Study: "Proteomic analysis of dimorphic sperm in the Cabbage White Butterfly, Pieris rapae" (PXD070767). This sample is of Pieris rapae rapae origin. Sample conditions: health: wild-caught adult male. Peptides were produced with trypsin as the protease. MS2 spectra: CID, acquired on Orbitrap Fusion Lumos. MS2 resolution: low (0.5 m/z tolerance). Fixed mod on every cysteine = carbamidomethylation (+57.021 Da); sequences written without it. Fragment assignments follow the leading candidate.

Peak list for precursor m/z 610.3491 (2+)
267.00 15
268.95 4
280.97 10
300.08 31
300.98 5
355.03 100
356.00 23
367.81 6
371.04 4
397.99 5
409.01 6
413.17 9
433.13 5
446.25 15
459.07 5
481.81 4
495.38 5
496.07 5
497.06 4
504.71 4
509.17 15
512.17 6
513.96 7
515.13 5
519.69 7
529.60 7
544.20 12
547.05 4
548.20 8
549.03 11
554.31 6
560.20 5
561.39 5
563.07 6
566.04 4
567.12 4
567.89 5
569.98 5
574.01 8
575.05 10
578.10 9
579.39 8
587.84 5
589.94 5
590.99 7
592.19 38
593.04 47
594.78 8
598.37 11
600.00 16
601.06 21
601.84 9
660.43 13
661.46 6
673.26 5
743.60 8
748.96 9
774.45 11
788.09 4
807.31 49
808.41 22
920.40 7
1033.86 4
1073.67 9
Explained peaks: y4 = 446.25 | y6 = 660.43 | y7 = 807.31 | y8 = 920.40 | b3 = 300.08 | b4 = 413.17 | b5 = 560.20 | b6 = 673.26 | b7 = 774.45 | b10 = 1073.67 | y6+i = 661.46 | y7+i = 808.41
Peptide candidates:
- DALLFLTDAIK, very high
PTMs: none
Elemental formula: C57H94N12O17
Backbone bonds with an ion: 6 of 10
Precursor neutral mass: 1218.684 Da